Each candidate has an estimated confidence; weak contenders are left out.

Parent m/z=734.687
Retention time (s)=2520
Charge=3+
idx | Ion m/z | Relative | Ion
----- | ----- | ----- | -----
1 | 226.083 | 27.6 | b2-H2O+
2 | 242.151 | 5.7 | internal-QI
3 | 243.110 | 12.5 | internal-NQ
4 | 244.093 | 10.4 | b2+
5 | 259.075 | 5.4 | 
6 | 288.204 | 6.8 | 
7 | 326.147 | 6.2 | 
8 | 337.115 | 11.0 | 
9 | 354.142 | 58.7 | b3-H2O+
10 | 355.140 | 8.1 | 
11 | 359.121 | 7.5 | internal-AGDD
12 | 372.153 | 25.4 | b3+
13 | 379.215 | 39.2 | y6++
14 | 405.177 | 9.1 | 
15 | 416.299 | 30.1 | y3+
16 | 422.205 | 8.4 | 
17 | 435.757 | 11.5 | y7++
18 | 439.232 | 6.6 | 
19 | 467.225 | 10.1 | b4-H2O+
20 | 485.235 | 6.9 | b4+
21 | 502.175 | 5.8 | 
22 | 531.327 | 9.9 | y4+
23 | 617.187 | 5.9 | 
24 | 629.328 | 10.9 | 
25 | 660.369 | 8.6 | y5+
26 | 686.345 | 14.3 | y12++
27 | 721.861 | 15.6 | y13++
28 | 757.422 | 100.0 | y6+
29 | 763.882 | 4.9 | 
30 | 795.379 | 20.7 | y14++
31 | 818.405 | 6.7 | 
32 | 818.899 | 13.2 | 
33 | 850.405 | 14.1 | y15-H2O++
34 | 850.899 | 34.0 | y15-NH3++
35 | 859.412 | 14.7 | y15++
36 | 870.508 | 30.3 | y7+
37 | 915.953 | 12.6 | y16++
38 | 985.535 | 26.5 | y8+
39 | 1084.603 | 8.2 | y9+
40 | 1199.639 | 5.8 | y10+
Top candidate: ENQIQM[Oxidation]AGDDVDLPEDLRK (99%)
Chemical formula: C90H148N26O36S
Protein: Complexin-4 (CPLX4, Q7Z7G2)
Organism: Homo sapiens
Order taken from the database: E1-N2, G8-D9, L17-K19

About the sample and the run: Species sampled: Homo sapiens. MS2 fragmentation method: HCD.